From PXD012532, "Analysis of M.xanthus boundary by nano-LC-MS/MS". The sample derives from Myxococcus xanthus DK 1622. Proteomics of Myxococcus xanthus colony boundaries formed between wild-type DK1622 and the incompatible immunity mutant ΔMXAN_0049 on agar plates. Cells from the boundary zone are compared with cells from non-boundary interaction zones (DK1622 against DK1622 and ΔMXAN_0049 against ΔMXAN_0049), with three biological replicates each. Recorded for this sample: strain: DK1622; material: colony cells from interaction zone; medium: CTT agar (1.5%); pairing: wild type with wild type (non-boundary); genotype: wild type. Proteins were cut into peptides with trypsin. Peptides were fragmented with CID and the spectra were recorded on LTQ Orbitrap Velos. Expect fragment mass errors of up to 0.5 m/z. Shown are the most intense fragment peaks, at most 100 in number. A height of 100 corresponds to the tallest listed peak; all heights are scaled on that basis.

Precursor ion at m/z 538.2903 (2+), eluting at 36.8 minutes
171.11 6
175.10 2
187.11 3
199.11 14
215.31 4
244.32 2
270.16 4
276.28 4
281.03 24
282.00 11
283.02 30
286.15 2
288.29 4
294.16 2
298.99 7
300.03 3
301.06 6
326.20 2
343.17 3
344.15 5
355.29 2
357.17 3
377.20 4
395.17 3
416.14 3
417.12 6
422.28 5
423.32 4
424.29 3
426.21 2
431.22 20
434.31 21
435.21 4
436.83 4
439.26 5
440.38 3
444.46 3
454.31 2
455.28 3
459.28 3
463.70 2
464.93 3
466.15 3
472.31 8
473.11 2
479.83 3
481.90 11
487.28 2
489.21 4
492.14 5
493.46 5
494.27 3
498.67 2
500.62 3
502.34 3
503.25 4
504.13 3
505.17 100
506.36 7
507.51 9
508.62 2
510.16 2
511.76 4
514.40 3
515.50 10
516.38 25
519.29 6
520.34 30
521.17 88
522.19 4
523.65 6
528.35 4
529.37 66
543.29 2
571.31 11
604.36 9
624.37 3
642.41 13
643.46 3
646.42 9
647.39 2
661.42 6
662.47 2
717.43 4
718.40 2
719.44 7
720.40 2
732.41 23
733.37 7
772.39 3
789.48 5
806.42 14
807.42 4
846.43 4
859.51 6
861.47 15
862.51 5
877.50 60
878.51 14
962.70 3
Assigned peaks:
m/z 175.10: y1 +R
m/z 276.28: y2 +T
m/z 377.20: y3 +T
m/z 434.31: y4 +G
m/z 505.17: y5 +A
m/z 604.36: y6 +V
m/z 719.44: y7 +D
m/z 806.42: y8 +S
m/z 877.50: y9 +A
m/z 199.11: b2 +VV
m/z 270.16: b3 +A
m/z 357.17: b4 +S
m/z 472.31: b5 +D
m/z 571.31: b6 +V
m/z 642.41: b7 +A
m/z 487.28: y5-H2O
m/z 454.31: b5-H2O
m/z 624.37: b7-H2O
m/z 529.37: p-H2O++
m/z 435.21: y4 M+1
m/z 473.11: b5 M+1
m/z 506.36: y5 M+1
m/z 643.46: b7 M+1
m/z 720.40: y7 M+1
m/z 807.42: y8 M+1
m/z 878.51: y9 M+1
Ranked matches:
1. VVASDVAGTTR (99%)
Monoisotopic mass: 1074.5669 Da
Error: -0.8 ppm
Backbone bonds with an ion: 9 of 10
Protein: GTPase Der (der, Q1D5X5)
Species: Myxococcus xanthus
Neutral mass: 1074.566 Da
Stretches of unproven order: none